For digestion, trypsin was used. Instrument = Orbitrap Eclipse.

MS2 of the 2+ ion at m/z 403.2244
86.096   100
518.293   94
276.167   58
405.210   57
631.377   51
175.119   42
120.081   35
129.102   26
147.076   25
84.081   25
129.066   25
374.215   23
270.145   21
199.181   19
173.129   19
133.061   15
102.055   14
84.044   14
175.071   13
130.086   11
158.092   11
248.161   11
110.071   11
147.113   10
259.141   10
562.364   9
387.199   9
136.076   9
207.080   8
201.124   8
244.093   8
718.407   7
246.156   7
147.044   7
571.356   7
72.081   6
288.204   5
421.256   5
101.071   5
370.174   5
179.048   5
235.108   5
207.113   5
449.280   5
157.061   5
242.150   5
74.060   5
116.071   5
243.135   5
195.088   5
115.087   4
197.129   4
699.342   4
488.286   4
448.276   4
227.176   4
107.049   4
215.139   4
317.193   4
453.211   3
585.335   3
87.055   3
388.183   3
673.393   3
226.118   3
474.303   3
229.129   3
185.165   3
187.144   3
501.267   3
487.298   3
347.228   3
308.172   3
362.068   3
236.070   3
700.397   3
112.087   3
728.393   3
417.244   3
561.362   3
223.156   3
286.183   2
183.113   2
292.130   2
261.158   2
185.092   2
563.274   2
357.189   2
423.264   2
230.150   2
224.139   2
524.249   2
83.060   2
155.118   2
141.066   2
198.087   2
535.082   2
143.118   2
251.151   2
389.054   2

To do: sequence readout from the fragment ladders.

The 2+ precursor at m/z 403.2244 corresponds to a neutral mass of 804.434 Da.

y series, read from the C-terminus, beginning at water plus a proton (19.018):
y1 175.119: +156.101 = R
y2 276.167: +101.048 = T
y3 405.210: +129.043 = E
y4 518.293: +113.083 = L/I
y5 631.377: +113.084 = L/I
y6 718.407: +87.030 = S
The gap from the last y ion to the whole peptide (MH+) is 87.03, which corresponds to S

The peptide comes out as SSLIETR, calculated mass 804.434 Da. The steps do not tell L from I, so the letters chosen there are not shown by the ladders.

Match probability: 0.99
Annotation:
74.060,Imm-T
84.044,Imm-E-H2O
86.096,Imm-L/I
102.055,Imm-E
112.087,Imm-R-NH3
147.076,a(2)
157.061,b(2)-H2O
158.092,y(1)-NH3
173.129,internal-SL-CO
175.071,b(2)
175.119,y(1)
183.113,internal-SL-H2O
199.181,internal-LI-CO
201.124,internal-SL
215.139,internal-IE-CO
227.176,internal-LI
243.135,internal-IE
259.141,y(2)-NH3
270.145,b(3)-H2O
276.167,y(2)
387.199,y(3)-H2O
388.183,y(3)-NH3
405.210,y(3)
501.267,y(4)-NH3
518.293,y(4)
631.377,y(5)
700.397,y(6)-H2O
718.407,y(6)